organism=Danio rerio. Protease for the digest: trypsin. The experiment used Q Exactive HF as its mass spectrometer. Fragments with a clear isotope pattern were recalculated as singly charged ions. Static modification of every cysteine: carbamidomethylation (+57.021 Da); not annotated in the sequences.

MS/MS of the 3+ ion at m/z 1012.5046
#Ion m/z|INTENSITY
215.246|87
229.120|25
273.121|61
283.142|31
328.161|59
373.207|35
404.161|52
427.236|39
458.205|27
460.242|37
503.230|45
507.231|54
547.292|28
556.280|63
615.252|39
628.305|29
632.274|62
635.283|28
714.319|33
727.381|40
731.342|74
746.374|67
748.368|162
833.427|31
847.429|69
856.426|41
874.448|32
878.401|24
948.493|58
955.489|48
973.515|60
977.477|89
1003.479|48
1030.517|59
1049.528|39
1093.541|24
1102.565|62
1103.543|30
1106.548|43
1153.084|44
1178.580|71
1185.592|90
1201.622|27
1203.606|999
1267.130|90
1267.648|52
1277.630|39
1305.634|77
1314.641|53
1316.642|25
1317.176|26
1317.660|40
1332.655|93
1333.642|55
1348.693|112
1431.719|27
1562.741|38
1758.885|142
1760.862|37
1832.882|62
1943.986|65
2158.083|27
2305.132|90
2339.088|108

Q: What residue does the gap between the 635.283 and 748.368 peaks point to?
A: The gap comes to 113.085. The residue that fits is leucine or isoleucine (L/I), residue mass 113.084.

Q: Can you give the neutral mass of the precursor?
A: That works out to 3034.492 Da: (m/z − 1.00728) × 3.

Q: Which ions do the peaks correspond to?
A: 507.231 = y4, 635.283 = y5 +Q, 748.368 = y6 +L, 847.429 = y7 +V, 948.493 = y8 +T, 1049.528 = y9 +T, 1106.548 = y10 +G, 1203.606 = y11 +P, 1332.655 = y12 +E, 1431.719 = y13 +V, 1562.741 = y14 +M, 1758.885 = y16 +PV, 1943.986 = y18 +GK, 2158.083 = y20 +VD, 2305.132 = y21 +F, 1153.084 = y21^2, 1267.130 = y23^2 +EV, 273.121 = b3 +ASN, 404.161 = b4 +M, 503.230 = b5 +V, 632.274 = b6 +E, 731.342 = b7 +V, 878.401 = b8 +F, 977.477 = b9 +V, 1277.630 = b12 +DGK, 1832.882 = b17, 1185.592 = y11-18, 1314.641 = y12-18, 615.252 = b6-17, 714.319 = b7-17, 229.120 = internal-VE, 427.236 = internal-PVMV, 556.280 = internal-PVMVE

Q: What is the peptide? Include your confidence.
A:
- ASNMVEVFVDGKPVMVEPGTTVLQACEK - very high, 99%